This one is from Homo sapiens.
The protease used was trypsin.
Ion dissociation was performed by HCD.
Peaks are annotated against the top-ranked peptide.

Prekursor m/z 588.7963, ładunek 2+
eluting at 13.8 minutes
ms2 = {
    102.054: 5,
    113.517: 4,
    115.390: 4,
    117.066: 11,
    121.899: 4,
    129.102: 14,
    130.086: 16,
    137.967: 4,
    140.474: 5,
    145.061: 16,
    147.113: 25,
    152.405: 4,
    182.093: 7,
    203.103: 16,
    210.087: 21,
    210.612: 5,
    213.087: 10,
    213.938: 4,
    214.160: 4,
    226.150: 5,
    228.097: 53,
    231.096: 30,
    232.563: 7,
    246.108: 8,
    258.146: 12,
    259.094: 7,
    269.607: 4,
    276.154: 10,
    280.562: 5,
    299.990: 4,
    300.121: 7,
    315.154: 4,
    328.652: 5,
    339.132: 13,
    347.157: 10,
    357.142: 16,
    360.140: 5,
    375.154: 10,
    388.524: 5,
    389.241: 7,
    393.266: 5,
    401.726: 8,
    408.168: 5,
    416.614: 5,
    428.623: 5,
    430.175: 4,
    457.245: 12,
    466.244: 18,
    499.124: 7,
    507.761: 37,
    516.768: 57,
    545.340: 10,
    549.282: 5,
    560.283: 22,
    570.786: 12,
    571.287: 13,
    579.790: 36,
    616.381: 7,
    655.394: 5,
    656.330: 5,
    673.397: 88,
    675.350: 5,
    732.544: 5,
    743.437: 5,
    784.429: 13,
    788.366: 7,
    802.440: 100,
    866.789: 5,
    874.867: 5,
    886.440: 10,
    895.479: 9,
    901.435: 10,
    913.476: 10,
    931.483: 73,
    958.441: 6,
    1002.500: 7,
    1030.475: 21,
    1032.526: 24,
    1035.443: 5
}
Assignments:
mz,ion
802.440,y7+
673.397,y6+
931.483,y8+
516.768,y9++
228.097,b3-H2O+
507.761,y9-H2O++
579.790,parent-H2O++
231.096,internal TE
147.113,y1+
1032.526,y9+
560.283,y10++
1030.475,b10+
466.244,y8++
145.061,b2+
203.103,internal TE-CO
357.142,b4-H2O+
130.086,y1-NH3+
129.102,y1-H2O+
784.429,y7-H2O+
457.245,y8-H2O++
258.146,y2-H2O+
117.066,a2+
276.154,y2+
347.157,a4+
213.087,internal TE-H2O
375.154,b4+
901.435,b9+
545.340,y4+
913.476,y8-H2O+
401.726,y7++
246.108,b3+
259.094,internal EE
616.381,y5+
389.241,y3+
360.140,internal TEE
102.054,E immonium
655.394,y6-H2O+
Top hit: GSTEEGARLEK - 0.99
Molecular formula: C47H81N15O20 | Monoisotopic mass: 1175.5782 Da | Intensity explained: 76% | Protein match: Anthrax toxin receptor 2 (ANTXR2, P58335) | Residues: 400-410 | Protein's organism: Homo sapiens | Precursor neutral mass: 1175.578 Da | Order taken from the database: none